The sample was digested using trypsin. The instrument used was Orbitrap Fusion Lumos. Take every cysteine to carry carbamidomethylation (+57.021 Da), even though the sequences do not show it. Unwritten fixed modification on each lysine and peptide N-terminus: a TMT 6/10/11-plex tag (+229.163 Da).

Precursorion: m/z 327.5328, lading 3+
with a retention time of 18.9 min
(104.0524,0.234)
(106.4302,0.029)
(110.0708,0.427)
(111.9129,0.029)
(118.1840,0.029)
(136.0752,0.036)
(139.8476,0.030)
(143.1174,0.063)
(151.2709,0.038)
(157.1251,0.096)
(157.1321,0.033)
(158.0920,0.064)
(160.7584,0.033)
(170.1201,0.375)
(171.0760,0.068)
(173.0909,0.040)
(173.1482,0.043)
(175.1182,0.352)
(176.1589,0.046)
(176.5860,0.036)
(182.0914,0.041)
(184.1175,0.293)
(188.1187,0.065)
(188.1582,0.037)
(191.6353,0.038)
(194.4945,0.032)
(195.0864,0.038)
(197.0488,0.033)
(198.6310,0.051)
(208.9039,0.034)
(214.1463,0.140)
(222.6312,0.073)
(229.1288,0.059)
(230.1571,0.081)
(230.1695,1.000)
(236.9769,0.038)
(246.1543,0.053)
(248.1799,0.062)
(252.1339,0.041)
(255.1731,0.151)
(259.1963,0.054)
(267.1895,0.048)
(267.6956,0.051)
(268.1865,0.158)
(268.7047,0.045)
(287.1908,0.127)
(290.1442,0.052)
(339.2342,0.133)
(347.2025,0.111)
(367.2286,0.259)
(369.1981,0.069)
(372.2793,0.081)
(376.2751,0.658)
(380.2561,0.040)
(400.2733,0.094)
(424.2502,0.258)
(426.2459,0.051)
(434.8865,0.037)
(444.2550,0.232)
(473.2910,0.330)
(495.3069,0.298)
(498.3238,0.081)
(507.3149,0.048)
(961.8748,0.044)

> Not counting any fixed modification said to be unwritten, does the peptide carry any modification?
No, there is none to report.

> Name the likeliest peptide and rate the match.
1) HGIPTAR: 0.98

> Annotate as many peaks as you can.
230.17 intact tag, 110.07 immonium H, 175.12 y1, 184.12 b1++, 367.23 b1, 424.25 b2, 444.26 y4, 339.23 a1, 347.20 y3, 222.63 y4++, 158.09 y1-NH3, 229.13 y2-NH3, 246.15 y2, 426.25 y4-H2O